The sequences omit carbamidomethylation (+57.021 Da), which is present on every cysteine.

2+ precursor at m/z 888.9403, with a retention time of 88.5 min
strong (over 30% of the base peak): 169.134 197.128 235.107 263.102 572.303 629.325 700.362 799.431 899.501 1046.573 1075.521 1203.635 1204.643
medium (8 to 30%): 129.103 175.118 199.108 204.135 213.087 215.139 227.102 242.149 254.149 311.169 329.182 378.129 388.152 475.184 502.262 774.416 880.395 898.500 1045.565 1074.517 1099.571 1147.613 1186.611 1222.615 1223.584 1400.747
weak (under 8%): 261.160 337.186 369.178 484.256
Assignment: DFDPVGTFVVAGPPSSGK
Confidence in the match: 99%
PTMs: none; Calculated monoisotopic mass: 1775.8730 Da; Precursor error: -3.9 ppm; Backbone bonds with an ion: 11 of 17
Peak assignments:
169.134	int(PV-28)
629.325	y7
572.303	y6
700.362	y8
235.107	a2
799.431	y9
197.128	int(PV)
1203.635	y13
263.102	b2
898.500	y10
254.149	int(PVG)
378.129	b3
475.184	b4
1045.565	y11
213.087	int(DP)
129.103	y1-18
502.262	int(PVGTF)
1186.611	y13-17
204.135	y2
369.178	int(DPVG)

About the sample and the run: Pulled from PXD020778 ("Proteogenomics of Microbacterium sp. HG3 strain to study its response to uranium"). The sample was sourced from Microbacterium sp. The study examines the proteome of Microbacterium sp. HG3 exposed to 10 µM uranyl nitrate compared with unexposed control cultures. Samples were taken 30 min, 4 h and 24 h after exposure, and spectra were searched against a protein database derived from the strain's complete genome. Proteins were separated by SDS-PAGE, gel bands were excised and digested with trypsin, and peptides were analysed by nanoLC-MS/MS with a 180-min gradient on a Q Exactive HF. Conditions of this sample: strain: HG3. Digestion was done with trypsin. Instrument = Q Exactive HF.